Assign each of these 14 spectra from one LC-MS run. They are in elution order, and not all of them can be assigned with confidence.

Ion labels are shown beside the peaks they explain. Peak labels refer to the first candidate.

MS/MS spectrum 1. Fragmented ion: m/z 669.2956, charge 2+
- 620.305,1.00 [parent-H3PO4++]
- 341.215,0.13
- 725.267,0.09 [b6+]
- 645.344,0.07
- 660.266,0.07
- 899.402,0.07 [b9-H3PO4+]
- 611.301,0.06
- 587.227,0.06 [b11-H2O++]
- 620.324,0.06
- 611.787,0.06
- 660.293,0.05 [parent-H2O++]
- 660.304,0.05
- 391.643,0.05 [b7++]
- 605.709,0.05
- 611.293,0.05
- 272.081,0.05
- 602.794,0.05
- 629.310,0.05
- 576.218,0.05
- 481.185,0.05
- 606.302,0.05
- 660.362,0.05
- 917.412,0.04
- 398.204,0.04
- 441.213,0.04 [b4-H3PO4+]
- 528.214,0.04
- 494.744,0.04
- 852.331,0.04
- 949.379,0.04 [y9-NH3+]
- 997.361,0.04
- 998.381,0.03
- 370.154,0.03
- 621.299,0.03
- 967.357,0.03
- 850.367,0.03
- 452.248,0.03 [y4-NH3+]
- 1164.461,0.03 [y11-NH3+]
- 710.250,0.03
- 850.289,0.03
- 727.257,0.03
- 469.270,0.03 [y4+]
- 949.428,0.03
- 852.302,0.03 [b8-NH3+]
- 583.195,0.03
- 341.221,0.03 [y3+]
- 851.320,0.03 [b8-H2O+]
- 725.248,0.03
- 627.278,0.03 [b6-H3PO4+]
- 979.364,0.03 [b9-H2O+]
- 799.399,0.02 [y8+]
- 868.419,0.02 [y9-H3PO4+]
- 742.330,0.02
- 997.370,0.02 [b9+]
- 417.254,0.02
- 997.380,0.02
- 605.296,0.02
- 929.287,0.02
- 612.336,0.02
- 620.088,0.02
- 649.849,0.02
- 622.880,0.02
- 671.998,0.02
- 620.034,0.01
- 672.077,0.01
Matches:
1) RQSS(+79.97)ADGSQPPK [80%]
2) RQS(+79.97)SADGSQPPK [20%]

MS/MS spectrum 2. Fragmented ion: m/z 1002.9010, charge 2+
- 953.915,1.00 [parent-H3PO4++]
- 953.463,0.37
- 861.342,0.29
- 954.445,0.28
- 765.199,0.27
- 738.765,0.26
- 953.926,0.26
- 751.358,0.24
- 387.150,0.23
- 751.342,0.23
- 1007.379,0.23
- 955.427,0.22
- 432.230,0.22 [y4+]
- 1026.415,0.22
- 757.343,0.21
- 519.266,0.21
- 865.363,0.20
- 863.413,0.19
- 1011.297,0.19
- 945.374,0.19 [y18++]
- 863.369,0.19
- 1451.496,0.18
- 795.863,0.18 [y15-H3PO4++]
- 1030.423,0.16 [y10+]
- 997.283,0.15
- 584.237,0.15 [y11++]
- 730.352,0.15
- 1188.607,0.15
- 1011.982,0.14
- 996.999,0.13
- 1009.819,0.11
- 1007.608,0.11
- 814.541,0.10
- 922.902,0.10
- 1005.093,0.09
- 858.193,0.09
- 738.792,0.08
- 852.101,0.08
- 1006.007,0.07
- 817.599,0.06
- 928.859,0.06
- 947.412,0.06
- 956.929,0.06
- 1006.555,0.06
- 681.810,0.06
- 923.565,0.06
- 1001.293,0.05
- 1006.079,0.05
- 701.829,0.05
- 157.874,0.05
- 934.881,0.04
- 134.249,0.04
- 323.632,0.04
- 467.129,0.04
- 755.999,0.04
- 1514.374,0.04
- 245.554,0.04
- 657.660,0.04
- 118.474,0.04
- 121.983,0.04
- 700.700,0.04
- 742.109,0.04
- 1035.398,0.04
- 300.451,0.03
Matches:
1) DGSGT(+79.97)PSRHSLSGSS(+79.97)PGMK [15%]
2) DGSGTPSRHS(+79.97)LSGSS(+79.97)PGMK [15%]
3) DGSGTPS(+79.97)RHSLSGSS(+79.97)PGMK [10%]
4) DGSGTPSRHSLS(+79.97)GSS(+79.97)PGMK [5%]

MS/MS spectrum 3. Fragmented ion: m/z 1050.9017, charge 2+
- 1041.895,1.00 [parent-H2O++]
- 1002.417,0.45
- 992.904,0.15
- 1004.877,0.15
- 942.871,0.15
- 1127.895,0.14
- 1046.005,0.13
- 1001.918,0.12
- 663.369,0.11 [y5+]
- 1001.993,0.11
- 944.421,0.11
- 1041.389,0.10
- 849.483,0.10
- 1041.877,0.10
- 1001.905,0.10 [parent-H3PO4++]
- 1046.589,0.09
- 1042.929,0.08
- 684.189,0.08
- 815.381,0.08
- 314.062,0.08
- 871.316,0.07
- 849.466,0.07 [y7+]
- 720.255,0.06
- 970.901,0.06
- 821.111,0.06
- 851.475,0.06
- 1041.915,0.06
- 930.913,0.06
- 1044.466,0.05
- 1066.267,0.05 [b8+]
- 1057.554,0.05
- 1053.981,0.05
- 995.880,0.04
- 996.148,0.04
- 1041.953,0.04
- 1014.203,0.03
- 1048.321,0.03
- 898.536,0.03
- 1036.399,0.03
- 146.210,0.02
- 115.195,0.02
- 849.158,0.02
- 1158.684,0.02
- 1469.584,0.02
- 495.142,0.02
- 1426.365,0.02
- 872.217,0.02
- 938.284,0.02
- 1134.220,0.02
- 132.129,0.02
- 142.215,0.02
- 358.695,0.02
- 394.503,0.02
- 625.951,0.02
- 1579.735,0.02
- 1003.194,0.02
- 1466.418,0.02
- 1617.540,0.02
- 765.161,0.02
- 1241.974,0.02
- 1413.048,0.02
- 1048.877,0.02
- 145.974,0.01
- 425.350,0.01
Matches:
1) EEQT(+79.97)DTS(+79.97)DGESVTHHIR [35%]
2) EEQT(+79.97)DT(+79.97)SDGESVTHHIR [15%]
3) EEQTDT(+79.97)S(+79.97)DGESVTHHIR [5%]

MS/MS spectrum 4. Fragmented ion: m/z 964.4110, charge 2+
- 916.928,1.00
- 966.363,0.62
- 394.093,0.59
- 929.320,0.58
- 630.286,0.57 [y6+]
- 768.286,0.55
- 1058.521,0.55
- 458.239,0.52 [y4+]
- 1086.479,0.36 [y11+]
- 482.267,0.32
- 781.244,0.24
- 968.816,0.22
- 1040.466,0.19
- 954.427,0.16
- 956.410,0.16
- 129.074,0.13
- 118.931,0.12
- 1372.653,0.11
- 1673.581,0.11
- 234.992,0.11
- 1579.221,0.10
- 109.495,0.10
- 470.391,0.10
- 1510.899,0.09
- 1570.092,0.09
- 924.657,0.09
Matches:
1) ASATSVS(+79.97)SAGEQAAGDPEGR [30%]
2) ASATS(+79.97)VSSAGEQAAGDPEGR [15%]
3) ASATSVSS(+79.97)AGEQAAGDPEGR [5%]

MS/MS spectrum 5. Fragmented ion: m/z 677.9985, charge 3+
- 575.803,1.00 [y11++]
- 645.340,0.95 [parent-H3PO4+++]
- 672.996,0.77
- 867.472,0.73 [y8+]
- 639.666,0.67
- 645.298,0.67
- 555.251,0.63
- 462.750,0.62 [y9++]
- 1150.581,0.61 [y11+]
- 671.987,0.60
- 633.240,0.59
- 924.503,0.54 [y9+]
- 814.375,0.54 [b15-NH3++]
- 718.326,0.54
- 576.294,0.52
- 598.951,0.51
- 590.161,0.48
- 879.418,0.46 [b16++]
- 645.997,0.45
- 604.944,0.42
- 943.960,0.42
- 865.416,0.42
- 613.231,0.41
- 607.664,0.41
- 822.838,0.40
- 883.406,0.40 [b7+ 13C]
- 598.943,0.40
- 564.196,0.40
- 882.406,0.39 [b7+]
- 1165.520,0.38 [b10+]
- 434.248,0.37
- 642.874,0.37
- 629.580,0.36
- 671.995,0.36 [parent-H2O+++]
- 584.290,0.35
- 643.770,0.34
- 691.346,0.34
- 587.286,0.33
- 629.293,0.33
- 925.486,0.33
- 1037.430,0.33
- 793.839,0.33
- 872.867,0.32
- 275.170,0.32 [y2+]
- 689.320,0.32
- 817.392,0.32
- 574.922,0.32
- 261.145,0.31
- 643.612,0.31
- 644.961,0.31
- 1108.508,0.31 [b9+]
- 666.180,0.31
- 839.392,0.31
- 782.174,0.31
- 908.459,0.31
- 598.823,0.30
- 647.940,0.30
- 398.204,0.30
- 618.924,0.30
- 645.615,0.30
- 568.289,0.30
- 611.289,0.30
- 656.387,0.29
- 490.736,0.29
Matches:
1) KRSS(+79.97)ITEPEGPNGPNIQK [30%]
2) KRS(+79.97)SITEPEGPNGPNIQK [25%]
3) KRSSIT(+79.97)EPEGPNGPNIQK [5%]

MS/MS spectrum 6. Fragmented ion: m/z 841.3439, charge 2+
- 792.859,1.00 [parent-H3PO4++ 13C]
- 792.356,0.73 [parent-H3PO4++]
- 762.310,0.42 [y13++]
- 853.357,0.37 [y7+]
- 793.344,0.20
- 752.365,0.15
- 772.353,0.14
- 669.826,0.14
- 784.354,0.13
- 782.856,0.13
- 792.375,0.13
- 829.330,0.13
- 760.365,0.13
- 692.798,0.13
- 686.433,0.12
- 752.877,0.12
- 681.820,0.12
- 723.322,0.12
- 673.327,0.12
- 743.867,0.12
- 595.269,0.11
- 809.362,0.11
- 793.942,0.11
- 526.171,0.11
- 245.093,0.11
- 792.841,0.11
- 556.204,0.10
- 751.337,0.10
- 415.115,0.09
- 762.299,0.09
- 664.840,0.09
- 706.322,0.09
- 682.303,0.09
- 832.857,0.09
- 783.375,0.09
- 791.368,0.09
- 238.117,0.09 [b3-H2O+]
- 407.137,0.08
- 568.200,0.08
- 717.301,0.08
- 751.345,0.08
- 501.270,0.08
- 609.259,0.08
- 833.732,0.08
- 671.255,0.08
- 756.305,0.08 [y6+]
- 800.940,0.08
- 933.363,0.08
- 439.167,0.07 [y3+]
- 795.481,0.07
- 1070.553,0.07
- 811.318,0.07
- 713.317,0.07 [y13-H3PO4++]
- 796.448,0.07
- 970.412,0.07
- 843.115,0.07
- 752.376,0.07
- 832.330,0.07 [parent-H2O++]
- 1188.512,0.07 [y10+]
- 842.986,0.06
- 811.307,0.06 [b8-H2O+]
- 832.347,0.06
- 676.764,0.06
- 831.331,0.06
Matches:
1) SAPAS(+79.97)PTHPGLM(+15.99)S(+79.97)PR [65%]
2) S(+79.97)APASPTHPGLM(+15.99)S(+79.97)PR [20%]

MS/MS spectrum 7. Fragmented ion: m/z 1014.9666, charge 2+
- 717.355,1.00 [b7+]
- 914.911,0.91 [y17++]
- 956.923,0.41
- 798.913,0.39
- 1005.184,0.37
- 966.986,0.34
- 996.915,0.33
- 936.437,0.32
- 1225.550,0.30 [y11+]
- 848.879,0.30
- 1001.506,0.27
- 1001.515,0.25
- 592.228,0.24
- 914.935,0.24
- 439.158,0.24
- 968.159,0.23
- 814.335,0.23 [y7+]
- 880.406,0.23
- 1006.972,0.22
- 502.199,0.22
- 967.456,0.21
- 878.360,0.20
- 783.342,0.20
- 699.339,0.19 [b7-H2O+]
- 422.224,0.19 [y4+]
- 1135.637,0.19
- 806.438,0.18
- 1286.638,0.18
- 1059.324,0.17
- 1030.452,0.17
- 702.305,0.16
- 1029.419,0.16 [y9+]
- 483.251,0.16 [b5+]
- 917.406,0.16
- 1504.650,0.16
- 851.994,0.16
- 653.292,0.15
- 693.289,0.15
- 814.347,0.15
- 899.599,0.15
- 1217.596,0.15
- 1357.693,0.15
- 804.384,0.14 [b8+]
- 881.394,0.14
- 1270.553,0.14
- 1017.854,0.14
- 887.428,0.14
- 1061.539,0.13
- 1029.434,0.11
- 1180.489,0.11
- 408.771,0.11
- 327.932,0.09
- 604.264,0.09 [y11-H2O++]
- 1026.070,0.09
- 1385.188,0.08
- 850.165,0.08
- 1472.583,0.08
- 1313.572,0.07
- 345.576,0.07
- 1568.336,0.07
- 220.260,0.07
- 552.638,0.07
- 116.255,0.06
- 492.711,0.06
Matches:
1) LSPQGYASPVSQS(+79.97)PQTSSK [65%]
2) LSPQGYASPVSQSPQTSS(+79.97)K [15%]
3) LSPQGYASPVSQSPQTS(+79.97)SK [5%]

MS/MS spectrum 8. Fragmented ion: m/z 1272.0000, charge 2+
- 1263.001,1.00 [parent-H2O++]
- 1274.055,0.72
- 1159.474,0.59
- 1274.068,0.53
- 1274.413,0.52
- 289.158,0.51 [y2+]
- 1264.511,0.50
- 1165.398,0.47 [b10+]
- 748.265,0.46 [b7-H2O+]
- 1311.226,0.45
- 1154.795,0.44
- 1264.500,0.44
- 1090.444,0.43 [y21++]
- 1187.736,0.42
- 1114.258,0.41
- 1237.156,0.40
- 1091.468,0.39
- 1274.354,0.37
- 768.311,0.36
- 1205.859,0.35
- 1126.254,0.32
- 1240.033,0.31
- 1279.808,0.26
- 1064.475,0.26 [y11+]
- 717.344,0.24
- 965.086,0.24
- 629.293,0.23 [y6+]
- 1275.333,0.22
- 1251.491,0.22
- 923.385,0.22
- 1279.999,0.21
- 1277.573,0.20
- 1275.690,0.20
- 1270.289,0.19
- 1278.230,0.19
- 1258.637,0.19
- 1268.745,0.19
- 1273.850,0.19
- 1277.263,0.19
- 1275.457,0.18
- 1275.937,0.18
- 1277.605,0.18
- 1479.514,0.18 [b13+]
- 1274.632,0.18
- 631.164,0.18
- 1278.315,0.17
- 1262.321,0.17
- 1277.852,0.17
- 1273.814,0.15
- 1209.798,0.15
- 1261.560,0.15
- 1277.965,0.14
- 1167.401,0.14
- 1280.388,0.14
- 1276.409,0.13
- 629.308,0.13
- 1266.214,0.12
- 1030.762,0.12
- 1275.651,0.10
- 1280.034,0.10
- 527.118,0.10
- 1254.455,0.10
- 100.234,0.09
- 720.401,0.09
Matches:
1) (-17.03)-QDHPSSMGVY(+79.97)GQESGGFSGPGENR [60%]

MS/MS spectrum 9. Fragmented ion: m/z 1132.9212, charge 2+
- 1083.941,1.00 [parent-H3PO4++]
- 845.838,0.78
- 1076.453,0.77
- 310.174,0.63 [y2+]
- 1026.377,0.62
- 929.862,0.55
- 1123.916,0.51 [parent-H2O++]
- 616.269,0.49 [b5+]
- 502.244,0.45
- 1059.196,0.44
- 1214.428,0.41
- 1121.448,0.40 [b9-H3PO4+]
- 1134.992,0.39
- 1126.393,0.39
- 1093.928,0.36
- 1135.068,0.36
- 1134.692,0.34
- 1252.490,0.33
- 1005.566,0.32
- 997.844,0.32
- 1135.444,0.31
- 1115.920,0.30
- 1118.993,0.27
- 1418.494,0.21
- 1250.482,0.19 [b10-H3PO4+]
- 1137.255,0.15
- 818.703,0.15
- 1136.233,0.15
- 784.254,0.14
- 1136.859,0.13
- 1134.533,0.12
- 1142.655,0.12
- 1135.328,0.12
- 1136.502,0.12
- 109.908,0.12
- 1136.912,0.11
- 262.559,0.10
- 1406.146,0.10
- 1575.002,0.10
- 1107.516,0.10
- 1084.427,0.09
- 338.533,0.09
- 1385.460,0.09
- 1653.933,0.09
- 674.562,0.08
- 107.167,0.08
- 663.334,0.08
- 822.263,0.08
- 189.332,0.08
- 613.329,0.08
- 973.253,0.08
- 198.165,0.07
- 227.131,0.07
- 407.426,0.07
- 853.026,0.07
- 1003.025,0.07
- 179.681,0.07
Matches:
1) TNREDC(+57.02)FES(+79.97)ESEDEFYK [60%]
2) TNREDC(+57.02)FESES(+79.97)EDEFYK [25%]

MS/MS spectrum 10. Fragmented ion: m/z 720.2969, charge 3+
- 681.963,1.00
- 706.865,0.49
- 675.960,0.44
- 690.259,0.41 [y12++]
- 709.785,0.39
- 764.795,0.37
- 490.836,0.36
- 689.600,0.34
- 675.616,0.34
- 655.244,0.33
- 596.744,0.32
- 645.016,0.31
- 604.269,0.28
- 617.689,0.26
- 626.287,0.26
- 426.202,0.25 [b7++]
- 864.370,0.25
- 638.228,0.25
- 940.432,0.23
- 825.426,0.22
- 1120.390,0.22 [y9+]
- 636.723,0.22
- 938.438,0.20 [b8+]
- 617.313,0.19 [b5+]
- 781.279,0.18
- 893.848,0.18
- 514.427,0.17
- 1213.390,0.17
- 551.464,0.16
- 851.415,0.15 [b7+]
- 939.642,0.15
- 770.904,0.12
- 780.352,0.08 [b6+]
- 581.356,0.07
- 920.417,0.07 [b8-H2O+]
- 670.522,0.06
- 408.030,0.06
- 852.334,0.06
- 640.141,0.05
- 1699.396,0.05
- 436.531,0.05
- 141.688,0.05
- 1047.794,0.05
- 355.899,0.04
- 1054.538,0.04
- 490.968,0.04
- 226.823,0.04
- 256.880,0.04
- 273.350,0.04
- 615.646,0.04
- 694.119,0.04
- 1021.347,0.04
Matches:
1) RFPTDYASTSEDEFGS(+79.97)NR [65%]
2) RFPTDYASTS(+79.97)EDEFGSNR [25%]

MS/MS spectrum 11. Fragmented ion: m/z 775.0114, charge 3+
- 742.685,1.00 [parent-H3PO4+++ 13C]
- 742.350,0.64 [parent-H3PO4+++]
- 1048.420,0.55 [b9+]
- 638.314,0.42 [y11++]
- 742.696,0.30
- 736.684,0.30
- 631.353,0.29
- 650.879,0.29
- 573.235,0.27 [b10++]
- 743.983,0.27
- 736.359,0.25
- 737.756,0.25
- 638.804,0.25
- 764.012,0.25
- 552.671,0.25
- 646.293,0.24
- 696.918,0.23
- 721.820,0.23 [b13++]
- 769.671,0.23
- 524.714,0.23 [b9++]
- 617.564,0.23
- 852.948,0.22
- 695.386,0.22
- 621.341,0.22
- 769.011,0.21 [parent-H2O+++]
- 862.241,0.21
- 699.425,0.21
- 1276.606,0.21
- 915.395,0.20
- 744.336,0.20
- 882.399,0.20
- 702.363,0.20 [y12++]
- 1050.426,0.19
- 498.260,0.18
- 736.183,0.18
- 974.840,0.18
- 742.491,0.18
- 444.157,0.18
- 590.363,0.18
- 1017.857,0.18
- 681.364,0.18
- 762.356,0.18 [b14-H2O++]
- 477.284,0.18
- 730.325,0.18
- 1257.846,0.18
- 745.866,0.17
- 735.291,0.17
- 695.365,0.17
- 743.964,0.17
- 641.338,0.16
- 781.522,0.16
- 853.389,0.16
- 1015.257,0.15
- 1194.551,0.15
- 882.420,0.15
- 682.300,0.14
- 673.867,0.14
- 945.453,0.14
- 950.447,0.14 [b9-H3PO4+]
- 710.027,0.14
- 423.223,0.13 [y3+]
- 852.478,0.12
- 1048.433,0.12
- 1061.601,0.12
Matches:
1) RLSS(+79.97)AS(+79.97)TGKPPLSVEDDFEK [15%]
2) RLS(+79.97)S(+79.97)ASTGKPPLSVEDDFEK [15%]
3) RLS(+79.97)SAS(+79.97)TGKPPLSVEDDFEK [15%]
4) RLSSAS(+79.97)T(+79.97)GKPPLSVEDDFEK [15%]

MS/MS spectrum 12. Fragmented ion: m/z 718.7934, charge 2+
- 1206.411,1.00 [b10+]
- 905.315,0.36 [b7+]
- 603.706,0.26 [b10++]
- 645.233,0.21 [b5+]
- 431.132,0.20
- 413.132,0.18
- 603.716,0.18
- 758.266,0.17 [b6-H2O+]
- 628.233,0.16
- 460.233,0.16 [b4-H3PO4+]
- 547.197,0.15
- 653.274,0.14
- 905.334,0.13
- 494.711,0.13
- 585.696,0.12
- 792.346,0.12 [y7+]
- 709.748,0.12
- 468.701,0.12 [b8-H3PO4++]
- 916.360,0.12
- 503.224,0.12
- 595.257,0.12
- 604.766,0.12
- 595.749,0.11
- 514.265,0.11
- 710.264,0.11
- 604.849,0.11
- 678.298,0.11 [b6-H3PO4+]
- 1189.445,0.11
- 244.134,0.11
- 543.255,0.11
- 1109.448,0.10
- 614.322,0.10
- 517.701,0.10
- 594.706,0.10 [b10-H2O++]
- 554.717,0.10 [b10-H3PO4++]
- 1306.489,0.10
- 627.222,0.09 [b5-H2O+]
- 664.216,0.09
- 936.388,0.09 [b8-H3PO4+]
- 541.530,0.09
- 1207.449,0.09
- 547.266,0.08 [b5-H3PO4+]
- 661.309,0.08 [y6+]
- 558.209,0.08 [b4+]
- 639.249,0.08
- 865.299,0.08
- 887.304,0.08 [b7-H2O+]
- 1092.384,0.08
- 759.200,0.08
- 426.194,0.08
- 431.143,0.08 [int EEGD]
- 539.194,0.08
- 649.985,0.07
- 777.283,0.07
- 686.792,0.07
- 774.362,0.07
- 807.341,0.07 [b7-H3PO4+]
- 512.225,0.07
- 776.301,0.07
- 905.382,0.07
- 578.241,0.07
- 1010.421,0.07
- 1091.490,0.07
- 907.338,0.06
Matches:
1) RSS(+79.97)FSMEEGDVL [55%]
2) RS(+79.97)SFSMEEGDVL [45%]

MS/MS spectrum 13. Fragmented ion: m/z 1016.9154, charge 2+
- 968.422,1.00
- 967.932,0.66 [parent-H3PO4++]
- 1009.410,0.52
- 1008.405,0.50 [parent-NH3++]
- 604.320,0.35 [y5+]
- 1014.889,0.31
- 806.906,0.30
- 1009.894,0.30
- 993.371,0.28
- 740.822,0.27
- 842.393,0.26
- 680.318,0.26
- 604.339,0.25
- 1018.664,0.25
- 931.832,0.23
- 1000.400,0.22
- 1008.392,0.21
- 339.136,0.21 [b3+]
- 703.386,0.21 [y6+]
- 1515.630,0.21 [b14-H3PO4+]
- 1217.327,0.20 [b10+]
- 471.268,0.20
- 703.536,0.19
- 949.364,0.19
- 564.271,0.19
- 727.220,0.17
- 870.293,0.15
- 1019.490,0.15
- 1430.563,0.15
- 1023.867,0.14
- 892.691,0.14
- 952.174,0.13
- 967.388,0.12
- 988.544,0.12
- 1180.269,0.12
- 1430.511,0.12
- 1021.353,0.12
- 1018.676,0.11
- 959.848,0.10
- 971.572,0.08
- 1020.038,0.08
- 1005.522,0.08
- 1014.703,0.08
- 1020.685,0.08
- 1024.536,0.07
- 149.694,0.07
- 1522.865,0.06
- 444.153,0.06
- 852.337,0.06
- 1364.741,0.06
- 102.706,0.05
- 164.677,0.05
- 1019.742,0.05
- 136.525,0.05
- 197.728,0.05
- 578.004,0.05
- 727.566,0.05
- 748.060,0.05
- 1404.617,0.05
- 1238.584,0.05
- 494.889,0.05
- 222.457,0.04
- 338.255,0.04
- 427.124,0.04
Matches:
1) HSNS(+79.97)NS(+79.97)VDDTIVALNMR [35%]
2) HS(+79.97)NSNS(+79.97)VDDTIVALNMR [25%]
3) HS(+79.97)NS(+79.97)NSVDDTIVALNMR [15%]

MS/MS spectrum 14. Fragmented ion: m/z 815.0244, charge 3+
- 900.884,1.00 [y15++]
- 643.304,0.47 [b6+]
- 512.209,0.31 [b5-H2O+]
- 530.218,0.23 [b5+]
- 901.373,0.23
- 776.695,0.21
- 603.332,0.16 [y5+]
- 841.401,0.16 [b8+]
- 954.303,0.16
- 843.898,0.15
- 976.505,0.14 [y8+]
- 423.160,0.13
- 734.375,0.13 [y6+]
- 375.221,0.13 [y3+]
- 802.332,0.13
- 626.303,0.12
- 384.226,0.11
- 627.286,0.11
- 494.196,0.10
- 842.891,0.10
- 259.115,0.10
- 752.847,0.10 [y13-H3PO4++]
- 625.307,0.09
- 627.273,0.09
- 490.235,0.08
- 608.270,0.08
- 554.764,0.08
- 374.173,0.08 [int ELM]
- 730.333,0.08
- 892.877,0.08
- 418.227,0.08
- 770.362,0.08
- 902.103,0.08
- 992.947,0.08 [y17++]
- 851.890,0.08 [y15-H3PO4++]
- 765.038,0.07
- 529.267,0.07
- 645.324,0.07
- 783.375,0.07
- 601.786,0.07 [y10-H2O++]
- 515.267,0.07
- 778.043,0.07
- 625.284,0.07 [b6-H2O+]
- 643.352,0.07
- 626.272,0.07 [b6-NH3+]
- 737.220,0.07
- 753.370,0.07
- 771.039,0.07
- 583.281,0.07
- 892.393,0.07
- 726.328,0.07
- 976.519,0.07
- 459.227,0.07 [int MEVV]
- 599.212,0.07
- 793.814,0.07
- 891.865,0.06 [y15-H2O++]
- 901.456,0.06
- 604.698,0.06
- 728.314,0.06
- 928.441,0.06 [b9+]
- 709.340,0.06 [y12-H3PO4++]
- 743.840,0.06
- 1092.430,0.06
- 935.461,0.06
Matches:
1) EQNSALPTSS(+79.97)QDEELMEVVEK [80%]
2) EQNSALPTS(+79.97)SQDEELMEVVEK [10%]

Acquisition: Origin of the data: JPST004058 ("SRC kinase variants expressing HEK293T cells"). Organism(s): Homo sapiens. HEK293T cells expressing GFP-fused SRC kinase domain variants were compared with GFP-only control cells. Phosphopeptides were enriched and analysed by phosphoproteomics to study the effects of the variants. Experimental condition: strain: HEK293T; material: cell lysate; extract: TiO2 phosphopeptide enrichment. Protein digestion was performed with trypsin.